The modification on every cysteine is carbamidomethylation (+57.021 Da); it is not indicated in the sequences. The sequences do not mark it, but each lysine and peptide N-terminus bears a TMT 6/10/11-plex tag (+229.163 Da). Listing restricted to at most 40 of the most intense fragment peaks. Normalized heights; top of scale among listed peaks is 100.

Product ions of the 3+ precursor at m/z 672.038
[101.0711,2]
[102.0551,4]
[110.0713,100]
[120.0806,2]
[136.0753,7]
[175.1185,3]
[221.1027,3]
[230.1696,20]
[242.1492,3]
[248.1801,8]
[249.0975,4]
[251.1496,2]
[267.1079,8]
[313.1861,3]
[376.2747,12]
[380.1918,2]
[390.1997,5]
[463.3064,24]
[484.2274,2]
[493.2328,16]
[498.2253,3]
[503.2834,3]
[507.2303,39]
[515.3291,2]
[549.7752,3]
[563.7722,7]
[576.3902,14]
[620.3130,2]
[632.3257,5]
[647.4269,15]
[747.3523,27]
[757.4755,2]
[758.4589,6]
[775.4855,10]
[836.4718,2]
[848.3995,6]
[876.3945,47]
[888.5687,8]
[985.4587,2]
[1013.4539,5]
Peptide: CLEDEHLLQAISK, confident, 99%
Bonds covered: 12 of 12 | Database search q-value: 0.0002 | From protein: Phosphatidylinositol-3,5-bisphosphate 3-phosphatase MTMR6 (Mtmr6, Q8VE11) | Location: 214-226 | Species: Mus musculus
Annotated peaks:
[101.0711,2] Imm-Q
[102.0551,4] Imm-E
[110.0713,100] Imm-H
[120.0806,2] ?
[136.0753,7] ?
[175.1185,3] ?
[221.1027,3] ?
[230.1696,20] cleaved tag
[242.1492,3] internal-LQ
[248.1801,8] ?
[249.0975,4] internal-EH-H2O
[251.1496,2] internal-HL
[267.1079,8] internal-EH
[313.1861,3] internal-LQA
[376.2747,12] y1
[380.1918,2] internal-EHL
[390.1997,5] b1
[463.3064,24] y2
[484.2274,2] ?
[493.2328,16] ?
[498.2253,3] b6-H2O^2
[503.2834,3] b2
[507.2303,39] b6^2
[515.3291,2] ?
[549.7752,3] ?
[563.7722,7] b7^2
[576.3902,14] y3
[620.3130,2] b8^2
[632.3257,5] b3
[647.4269,15] y4
[747.3523,27] b4
[757.4755,2] y5-H2O
[758.4589,6] y5-NH3
[775.4855,10] y5
[836.4718,2] ?
[848.3995,6] a5
[876.3945,47] b5
[888.5687,8] y6
[985.4587,2] a6
[1013.4539,5] b6

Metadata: The biological source of the sample is Mus musculus. Recorded for this sample: material: primary lung fibroblasts; tmt channels: control, hypoosmotic, hyperosmotic, low temperature, high temperature (duplicates) mixed in one run. The proteins underwent trypsin digestion. Data were collected with HCD fragmentation on Q Exactive.